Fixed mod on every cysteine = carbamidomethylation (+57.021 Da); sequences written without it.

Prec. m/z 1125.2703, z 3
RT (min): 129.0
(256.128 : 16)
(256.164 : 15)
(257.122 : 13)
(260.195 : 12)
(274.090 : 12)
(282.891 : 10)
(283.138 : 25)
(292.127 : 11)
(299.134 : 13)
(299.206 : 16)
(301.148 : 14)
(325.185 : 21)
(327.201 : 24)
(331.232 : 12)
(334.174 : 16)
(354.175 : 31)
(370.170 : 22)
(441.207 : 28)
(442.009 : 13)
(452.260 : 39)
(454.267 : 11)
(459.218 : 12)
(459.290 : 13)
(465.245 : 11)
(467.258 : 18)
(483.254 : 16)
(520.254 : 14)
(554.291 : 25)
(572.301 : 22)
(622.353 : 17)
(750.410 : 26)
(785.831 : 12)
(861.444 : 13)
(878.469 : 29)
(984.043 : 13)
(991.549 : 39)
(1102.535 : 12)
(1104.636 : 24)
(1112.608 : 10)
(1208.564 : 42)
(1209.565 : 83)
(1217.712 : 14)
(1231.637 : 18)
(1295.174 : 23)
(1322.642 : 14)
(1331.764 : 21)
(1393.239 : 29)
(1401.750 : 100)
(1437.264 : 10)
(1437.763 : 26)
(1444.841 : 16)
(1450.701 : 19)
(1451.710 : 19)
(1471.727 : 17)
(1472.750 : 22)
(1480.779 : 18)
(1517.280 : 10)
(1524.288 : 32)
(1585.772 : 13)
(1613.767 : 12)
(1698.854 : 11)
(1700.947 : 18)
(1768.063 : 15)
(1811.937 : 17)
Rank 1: AAALSSAPVQQQQQHQQQINLLLQQYQALK (prob. 98%)
Molecular formula: C147H241N45O46 | Mass error: -0.3 ppm | Intensity explained: 51% | Cleavages seen: 16 of 29 | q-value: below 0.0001 | Source protein: GRB10 interacting GYF protein 2 (GIGYF2, A0A671Z0I3) | Residues: 692-721 | Species: Sparus aurata | Precursor neutral mass: 3372.789 Da
Fragment ions: 256.128: int. SAP | 256.164: int. AAL | 257.122: int. QQ | 260.195: y2 | 292.127: int. QY | 299.206: a4 | 325.185: int. PVQ | 327.201: b4 | 331.232: y3 | 459.290: y4 | 483.254: b6-H2O | 554.291: b7-H2O | 572.301: b7 | 622.353: y5 | 750.410: y6 | 861.444: y7-NH3 | 878.469: y7 | 991.549: y8 | 1104.636: y9 | 1217.712: y10 | 1295.174: y21-NH3++ | 1331.764: y11 | 1393.239: y23-NH3++ | 1401.750: y23++ | 1437.264: y24++ | 1437.763: y24++ M+1 | 1444.841: y12 | 1480.779: y25++ | 1524.288: y26++ | 1700.947: y14

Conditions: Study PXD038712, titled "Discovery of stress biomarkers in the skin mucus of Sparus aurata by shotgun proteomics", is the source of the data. Sample origin: Sparus aurata. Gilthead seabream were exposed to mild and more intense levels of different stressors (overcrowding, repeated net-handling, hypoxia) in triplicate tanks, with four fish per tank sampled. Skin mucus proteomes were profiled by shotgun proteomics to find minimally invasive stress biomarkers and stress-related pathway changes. Conditions of this sample: material: skin mucus; treatment: hypoxia. Proteins were subjected to digestion with trypsin. Spectra were acquired on Q Exactive.